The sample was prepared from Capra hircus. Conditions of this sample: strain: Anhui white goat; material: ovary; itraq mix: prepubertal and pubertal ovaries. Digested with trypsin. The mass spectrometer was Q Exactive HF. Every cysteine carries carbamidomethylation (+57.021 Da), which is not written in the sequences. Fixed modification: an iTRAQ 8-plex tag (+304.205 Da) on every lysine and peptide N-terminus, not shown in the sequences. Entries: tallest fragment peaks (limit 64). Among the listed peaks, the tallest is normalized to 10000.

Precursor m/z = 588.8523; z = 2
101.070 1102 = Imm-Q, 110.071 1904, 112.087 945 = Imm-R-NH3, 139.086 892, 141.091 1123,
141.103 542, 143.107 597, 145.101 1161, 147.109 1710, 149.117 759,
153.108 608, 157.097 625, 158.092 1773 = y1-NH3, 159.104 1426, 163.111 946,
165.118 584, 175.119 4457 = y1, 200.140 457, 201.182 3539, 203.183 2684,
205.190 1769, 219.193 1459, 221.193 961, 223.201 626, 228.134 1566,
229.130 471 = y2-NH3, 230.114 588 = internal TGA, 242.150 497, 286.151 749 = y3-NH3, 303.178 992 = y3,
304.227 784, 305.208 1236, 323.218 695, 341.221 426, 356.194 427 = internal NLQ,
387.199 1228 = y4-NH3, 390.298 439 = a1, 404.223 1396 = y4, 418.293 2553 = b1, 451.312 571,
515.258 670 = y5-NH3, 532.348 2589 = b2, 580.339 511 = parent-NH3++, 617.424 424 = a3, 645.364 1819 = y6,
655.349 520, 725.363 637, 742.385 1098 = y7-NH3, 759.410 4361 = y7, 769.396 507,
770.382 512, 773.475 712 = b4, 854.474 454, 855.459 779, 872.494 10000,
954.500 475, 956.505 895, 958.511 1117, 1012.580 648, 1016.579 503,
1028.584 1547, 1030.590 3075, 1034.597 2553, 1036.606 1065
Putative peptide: LNLQTGAR - strong
PTMs: only the fixed ones; Elemental formula: C43[13C]7H89N16[15N]O15; Mass error: -2.4 ppm; Intensity explained: 35%; Backbone bonds with an ion: 5 of 7; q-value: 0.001; Neutral mass: 1175.690 Da